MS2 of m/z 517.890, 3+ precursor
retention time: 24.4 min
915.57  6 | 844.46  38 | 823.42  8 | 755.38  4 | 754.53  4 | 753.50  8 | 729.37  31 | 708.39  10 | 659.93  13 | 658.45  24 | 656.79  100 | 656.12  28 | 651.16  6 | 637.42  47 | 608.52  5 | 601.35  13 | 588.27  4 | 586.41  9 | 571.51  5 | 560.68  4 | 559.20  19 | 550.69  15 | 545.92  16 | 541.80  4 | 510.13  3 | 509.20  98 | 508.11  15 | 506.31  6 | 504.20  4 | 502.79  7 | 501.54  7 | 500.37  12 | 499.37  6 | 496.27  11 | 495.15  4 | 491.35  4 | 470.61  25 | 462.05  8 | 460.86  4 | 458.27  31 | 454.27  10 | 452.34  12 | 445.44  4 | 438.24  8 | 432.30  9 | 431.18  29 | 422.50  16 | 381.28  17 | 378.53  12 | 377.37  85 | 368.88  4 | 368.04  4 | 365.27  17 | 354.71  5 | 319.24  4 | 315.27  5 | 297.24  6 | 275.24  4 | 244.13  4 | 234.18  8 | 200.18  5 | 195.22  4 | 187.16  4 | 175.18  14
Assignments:
y(2)	234.18
y(3)	381.28
y(4)	452.34
y(5)	509.20
y(6)	637.42
y(6)++	319.24
y(7)	708.39
y(7)++	354.71
y(8)	823.42
b(1)	195.22
b(4)	454.27
b(5)	601.35
b(6)	658.45
b(7)	729.37
b(7)++	365.27
b(8)	844.46
b(9)	915.57
b(9)++	458.27
b(11)++	550.69
b(12)++	586.41
b(13)++	659.93
y(5)-H2O	491.35
y(5) M+1	510.13
Suggested sequence: [+57.0215]-HSGDFGADAQGAM[+15.9949]SK - about even, 55%; else H[+57.0215]SGDFGADAQGAM[+15.9949]SK - less likely, 20%; else HSGD[+57.0215]FGADAQGAM[+15.9949]SK - less likely, 10%
The site of the modification is ambiguous.
Organism: Mus musculus; Neutral mass: 1550.648 Da

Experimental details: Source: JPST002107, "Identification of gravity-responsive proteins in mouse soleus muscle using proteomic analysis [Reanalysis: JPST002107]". organism=Mus musculus. Digest: trypsin. The spectra were recorded on LTQ Orbitrap Elite. Expect fragment mass errors of up to 0.5 m/z.